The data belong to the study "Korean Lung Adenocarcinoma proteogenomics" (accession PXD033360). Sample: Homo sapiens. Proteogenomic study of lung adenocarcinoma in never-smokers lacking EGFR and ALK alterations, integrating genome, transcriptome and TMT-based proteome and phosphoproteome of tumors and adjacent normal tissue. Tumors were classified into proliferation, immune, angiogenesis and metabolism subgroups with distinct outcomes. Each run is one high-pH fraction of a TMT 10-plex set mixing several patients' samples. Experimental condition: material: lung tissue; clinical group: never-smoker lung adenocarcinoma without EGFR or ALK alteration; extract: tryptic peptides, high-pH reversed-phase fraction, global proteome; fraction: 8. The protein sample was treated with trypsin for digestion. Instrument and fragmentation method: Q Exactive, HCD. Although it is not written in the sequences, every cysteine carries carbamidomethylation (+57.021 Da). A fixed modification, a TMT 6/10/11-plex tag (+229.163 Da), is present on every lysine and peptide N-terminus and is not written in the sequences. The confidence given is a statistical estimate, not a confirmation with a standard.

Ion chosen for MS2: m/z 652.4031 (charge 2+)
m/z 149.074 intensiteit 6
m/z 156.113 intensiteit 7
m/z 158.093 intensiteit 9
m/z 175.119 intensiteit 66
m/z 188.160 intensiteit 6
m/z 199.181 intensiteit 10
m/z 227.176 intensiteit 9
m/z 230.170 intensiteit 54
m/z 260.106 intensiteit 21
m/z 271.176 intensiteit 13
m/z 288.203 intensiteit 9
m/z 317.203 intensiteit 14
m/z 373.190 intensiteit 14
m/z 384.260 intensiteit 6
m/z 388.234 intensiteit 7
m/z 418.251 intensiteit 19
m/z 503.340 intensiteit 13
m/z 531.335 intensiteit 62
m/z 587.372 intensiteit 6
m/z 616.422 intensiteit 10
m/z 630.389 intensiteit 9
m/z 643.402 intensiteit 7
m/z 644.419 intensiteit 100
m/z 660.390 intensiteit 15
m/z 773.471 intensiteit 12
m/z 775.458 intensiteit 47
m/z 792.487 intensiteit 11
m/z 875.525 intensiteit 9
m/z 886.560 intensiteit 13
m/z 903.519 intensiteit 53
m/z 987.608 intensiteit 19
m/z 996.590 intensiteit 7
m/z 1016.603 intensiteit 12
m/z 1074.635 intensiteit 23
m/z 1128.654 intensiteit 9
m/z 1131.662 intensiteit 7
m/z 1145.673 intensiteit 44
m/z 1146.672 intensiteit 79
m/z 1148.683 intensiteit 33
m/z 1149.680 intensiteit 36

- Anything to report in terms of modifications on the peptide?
  None to report.

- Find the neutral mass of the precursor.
  First m/z − 1.00728, then × 2: 1302.792 Da.

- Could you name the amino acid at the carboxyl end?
  Arginine, R.

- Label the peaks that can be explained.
  175.119 (y1), 288.203 (y2), 660.390 (y5), 773.471 (y6), 886.560 (y7), 987.608 (y8), 317.203 (b1), 418.251 (b2), 531.335 (b3), 644.419 (b4), 775.458 (b5), 903.519 (b6), 1016.603 (b7), 158.093 (y1-NH3), 271.176 (y2-NH3), 384.260 (y3-NH3), 503.340 (a3), 616.422 (a4), 875.525 (a6), 643.402 (prec-H2O++), 199.181 (internal-LI-CO), 227.176 (internal-LI), 260.106 (internal-MQ), 373.190 (internal-IMQ), 230.170 (cleaved tag)

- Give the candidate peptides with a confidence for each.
  - STLIMQLLR [99%]

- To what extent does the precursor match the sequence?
  Since the calculated m/z is 652.4021, the error works out to +1.5 ppm.

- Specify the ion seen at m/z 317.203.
  It is b1 at m/z 317.203: the first residue (S), charge 1+.

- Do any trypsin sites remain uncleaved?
  None present.

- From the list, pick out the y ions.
  y1, y2, y5, y6, y7 and y8.